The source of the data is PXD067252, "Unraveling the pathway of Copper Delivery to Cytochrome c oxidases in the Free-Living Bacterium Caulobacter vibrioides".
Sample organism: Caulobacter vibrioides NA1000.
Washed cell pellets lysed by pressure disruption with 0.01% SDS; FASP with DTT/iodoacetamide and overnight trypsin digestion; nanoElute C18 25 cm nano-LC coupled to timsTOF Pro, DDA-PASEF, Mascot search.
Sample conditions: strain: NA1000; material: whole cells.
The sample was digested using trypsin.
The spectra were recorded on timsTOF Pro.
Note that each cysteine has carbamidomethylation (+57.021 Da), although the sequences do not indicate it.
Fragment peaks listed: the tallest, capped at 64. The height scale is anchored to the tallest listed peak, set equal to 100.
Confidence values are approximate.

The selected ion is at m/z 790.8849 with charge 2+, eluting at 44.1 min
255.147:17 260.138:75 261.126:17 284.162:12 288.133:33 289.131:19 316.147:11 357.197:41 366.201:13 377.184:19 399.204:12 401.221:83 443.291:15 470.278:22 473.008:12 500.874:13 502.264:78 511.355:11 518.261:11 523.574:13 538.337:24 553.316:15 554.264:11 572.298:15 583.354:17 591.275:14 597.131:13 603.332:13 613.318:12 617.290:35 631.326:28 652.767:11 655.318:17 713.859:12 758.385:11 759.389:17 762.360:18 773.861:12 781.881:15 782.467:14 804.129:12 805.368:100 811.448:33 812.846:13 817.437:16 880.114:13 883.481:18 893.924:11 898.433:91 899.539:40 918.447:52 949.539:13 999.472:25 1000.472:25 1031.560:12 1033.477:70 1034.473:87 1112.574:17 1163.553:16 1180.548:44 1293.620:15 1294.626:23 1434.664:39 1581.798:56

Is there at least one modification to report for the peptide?
No modification to report.

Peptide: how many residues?
Length: 13 residues.

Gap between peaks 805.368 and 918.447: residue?
They sit 113.079 apart, and that matches leucine or isoleucine (L/I) (residue mass 113.084).

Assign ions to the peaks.
* 260.138 = a2
* 288.133 = b2
* 401.221 = b3
* 502.264 = y4
* 617.290 = y5
* 758.385 = b6-H2O
* 781.881 = parent-H2O++
* 805.368 = y7
* 918.447 = y8
* 1033.477 = y9
* 1034.473 = y9 13C
* 1180.548 = y10
* 1293.620 = y11
* 1294.626 = y11 13C

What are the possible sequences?
TWLFDLSTDPTER
Chance of being right: 99%
Next best: none in contention